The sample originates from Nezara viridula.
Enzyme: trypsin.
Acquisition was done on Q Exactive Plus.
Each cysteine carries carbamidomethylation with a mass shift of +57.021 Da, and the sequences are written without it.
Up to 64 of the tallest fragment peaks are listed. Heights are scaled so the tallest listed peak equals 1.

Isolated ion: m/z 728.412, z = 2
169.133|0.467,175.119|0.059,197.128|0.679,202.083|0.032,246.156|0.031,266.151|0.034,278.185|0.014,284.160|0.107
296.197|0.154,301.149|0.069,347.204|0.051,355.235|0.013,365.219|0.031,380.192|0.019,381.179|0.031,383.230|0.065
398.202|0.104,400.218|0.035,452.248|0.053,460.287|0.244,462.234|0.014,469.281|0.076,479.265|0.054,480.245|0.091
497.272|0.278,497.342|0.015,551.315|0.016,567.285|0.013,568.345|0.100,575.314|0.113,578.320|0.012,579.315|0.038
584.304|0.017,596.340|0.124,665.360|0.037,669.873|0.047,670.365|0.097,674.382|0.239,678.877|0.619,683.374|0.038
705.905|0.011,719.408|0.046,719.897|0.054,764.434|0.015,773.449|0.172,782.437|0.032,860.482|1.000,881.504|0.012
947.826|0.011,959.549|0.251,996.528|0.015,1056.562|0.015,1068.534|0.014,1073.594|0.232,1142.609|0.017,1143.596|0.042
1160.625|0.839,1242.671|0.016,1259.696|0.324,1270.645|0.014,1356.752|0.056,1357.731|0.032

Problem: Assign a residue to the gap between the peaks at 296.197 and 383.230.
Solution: A residue mass of 87.032, that of serine (S), matches the observed gap of 87.033.

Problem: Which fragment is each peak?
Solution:
mz,ion
175.12,y1 +R
246.16,y2 +A
347.20,y3 +T
460.29,y4 +L
575.31,y5 +D
674.38,y6 +V
773.45,y7 +V
860.48,y8 +S
959.55,y9 +V
1073.59,y10 +N
1160.63,y11 +S
1259.70,y12 +V
1356.75,y13 +P
678.88,y13^2+
197.13,b2 +VP
296.20,b3 +V
383.23,b4 +S
497.27,b5 +N
596.34,b6 +V
683.37,b7 +S
782.44,b8 +V
881.50,b9 +V
996.53,b10 +D
1056.56,y10-NH3
1142.61,y11-H2O
1143.60,y11-NH3
1242.67,y12-NH3
669.87,y13-H2O^2+
670.37,y13-NH3^2+
278.19,b3-H2O
365.22,b4-H2O
479.27,b5-H2O
480.25,b5-NH3
579.32,b6-NH3
665.36,b7-H2O
764.43,b8-H2O
169.13,a2
355.24,a4
568.35,a6
719.41,precursor-H2O^2+
719.90,precursor-NH3^2+
202.08,internal-SN
266.15,internal-PVS-H2O
284.16,internal-PVS
301.15,internal-VSN
398.20,internal-PVSN
400.22,internal-VSNV
584.30,internal-PVSNVS

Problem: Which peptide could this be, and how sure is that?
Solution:
  VPVSNVSVVDLTAR | 99%

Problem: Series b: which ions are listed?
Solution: b2, b3, b4, b5, b6, b7, b8, b9 and b10.

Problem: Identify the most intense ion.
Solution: What appears at m/z 860.482 is y8, namely the last 8 residues (SVVDLTAR), charge 1+.

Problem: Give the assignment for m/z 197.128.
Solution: It is b2 at m/z 197.128: the first 2 residues (VP), charge 1+.

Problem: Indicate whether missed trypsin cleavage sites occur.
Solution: None were missed.